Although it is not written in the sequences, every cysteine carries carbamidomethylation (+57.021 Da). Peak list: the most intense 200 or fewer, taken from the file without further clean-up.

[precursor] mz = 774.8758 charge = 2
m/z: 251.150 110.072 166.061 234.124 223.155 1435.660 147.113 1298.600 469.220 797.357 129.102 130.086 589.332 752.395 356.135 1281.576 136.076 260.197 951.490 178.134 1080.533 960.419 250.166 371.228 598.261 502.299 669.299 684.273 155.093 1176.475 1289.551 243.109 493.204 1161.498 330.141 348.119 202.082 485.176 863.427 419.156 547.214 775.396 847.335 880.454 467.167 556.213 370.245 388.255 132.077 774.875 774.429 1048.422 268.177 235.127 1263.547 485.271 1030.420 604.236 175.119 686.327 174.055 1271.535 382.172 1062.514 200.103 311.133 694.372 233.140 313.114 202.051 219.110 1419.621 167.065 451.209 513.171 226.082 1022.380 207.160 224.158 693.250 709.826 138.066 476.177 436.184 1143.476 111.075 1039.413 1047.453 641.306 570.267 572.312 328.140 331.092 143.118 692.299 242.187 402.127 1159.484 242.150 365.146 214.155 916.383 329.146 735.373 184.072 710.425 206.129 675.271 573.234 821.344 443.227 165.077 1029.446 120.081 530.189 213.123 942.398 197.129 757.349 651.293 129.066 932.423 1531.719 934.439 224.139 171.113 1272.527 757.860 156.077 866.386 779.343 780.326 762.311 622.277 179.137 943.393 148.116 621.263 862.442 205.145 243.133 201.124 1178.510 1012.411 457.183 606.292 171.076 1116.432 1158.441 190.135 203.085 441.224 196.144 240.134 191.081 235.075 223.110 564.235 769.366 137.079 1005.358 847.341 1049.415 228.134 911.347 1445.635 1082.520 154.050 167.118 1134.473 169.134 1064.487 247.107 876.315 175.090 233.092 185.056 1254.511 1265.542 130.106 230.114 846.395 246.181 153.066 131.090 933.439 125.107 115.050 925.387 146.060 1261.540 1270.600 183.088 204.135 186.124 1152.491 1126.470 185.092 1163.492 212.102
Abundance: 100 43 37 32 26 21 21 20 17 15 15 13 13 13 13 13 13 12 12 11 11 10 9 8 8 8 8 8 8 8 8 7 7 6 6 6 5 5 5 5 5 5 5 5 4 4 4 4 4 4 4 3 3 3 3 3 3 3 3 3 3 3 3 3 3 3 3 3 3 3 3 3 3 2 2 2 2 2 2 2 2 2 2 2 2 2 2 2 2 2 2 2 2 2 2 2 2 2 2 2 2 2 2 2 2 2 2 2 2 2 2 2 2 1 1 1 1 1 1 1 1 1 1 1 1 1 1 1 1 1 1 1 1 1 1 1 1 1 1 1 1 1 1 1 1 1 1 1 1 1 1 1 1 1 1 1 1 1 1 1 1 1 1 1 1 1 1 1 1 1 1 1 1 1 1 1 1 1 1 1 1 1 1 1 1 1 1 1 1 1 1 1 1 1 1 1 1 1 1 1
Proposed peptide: LHW(+31.99)EAQYSNQIK (0.90)
Molecular formula: C69H101N19O22
Monoisotopic mass: 1547.7369 Da
Precursor mass error: +0.1 ppm
Share of listed intensity explained: 67%
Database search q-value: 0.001
Source protein: E1 ubiquitin-activating enzyme (LOC118269427, A0A2H1X2R9)
Precursor neutral mass: 1547.737 Da
Order not fixed by the main ion series: none
What each peak is:
| m/z | ion |
|---|---|
| 147.113 | y1 |
| 260.197 | y2 |
| 388.255 | y3 |
| 502.299 | y4 |
| 589.332 | y5 |
| 752.395 | y6 |
| 880.454 | y7 |
| 951.490 | y8 |
| 1080.533 | y9 |
| 1298.600 | y10 |
| 1435.660 | y11 |
| 251.150 | b2 |
| 469.220 | b3 |
| 598.261 | b4 |
| 669.299 | b5 |
| 797.357 | b6 |
| 960.419 | b7 |
| 1047.453 | b8 |
| 1161.498 | b9 |
| 1289.551 | b10 |
| 129.102 | y1-H2O |
| 130.086 | y1-NH3 |
| 242.187 | y2-H2O |
| 370.245 | y3-H2O |
| 371.228 | y3-NH3 |
| 485.271 | y4-NH3 |
| 735.373 | y6-NH3 |
| 862.442 | y7-H2O |
| 863.427 | y7-NH3 |
| 1062.514 | y9-H2O |
| 1281.576 | y10-NH3 |
| 709.826 | y11-NH3++ |
| 233.140 | b2-H2O |
| 451.209 | b3-H2O |
| 651.293 | b5-H2O |
| 779.343 | b6-H2O |
| 780.326 | b6-NH3 |
| 1029.446 | b8-H2O |
| 1030.420 | b8-NH3 |
| 1143.476 | b9-H2O |
| 1271.535 | b10-H2O |
| 223.155 | a2 |
| 441.224 | a3 |
| 570.267 | a4 |
| 641.306 | a5 |
| 769.366 | a6 |
| 932.423 | a7 |
| 774.875 | precursor++ |
| 184.072 | internal-SN-H2O |
| 200.103 | internal-AQ |
| 202.082 | internal-SN |
| 214.155 | internal-QI-CO |
| 242.150 | internal-QI |
| 243.109 | internal-NQ |
| 311.133 | internal-EAQ-H2O |
| 328.140 | internal-HW(+31.99)-CO |
| 329.146 | internal-EAQ |
| 330.141 | internal-SNQ |
| 348.119 | internal-W(+31.99)E |
| 356.135 | internal-HW(+31.99) |
| 365.146 | internal-YSN |
| 419.156 | internal-W(+31.99)EA |
| 443.227 | internal-SNQI |
| 467.167 | internal-HW(+31.99)E-H2O |
| 485.176 | internal-HW(+31.99)E |
| 493.204 | internal-QYSN |
| 547.214 | internal-W(+31.99)EAQ |
| 556.213 | internal-HW(+31.99)EA |
| 110.072 | H immonium |
| 136.076 | Y immonium |
| 111.075 | H immonium 13C |
| 130.106 | y1-H2O 13C |
| 131.090 | y1-NH3 13C |
| 137.079 | Y immonium 13C |
| 148.116 | y1 13C |
| 203.085 | internal-SN 13C |
| 224.158 | a2 13C |

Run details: Species listed for the study: Spodoptera frugiperda and Trichoplusia ni. Sample details: strain: Sf21; material: cells; extract: tryptic peptides, high pH reversed-phase prefractionated; method: MaxQuant Andromeda peak list, HCD FTMS. Enzyme used for proteolysis: trypsin. Charge deconvolution was applied to those fragments whose charge was readable.